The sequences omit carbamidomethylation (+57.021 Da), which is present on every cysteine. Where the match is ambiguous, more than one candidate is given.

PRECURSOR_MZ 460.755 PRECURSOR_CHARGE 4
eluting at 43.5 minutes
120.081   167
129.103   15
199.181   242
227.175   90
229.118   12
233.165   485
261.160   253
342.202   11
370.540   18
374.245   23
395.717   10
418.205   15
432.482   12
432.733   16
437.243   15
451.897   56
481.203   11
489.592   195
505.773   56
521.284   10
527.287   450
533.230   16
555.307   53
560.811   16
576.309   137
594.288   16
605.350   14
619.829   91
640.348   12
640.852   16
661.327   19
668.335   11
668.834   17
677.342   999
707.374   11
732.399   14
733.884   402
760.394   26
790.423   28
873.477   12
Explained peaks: 120.081: F immonium, 199.181: internal-LI-CO, 227.175: internal-LI, 229.118: internal-ID, 233.165: a2+, 261.160: b2+, 342.202: internal-LID, 370.540: y9+++, 374.245: b3+, 395.717: y13++++, 418.205: y3+, 432.482: y14++++, 432.733: y14++++ M+1, 437.243: y7++, 451.897: y11+++, 481.203: internal-DEVH, 489.592: y12+++, 505.773: y8++, 527.287: y13+++, 533.230: y4+, 555.307: y9++, 576.309: y14+++, 619.829: y10++, 661.327: y5+, 668.335: y11-H2O++, 668.834: y11-NH3++, 677.342: y11++, 733.884: y12++, 760.394: y6+, 790.423: y13++, 873.477: y7+
Match: LFLIDEVHIVKDENR
Conf.: very strong, 99%
Mods: none | Precursor neutral mass: 1838.991 Da

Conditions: Sample conditions: run type: standard. Peptide fragmentation: HCD. These are synthetic peptides, not a digest.